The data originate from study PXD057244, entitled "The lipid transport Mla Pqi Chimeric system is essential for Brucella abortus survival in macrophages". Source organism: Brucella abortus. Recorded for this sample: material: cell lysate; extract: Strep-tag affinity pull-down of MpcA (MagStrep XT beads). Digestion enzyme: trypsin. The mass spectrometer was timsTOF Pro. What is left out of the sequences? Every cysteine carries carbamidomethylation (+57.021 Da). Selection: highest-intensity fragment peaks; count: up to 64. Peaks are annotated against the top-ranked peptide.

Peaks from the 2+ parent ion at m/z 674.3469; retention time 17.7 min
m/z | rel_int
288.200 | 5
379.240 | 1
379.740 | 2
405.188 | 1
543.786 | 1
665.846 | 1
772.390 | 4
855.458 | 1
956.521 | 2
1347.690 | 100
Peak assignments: y2 (288.200), y6++ (379.240), y7-NH3 (855.458), y8-NH3 (956.521), precursor-NH3++ (665.846), precursor (1347.690)
Possible sequences:
  ASSETDRAIELR	60%
Precursor neutral mass: 1346.679 Da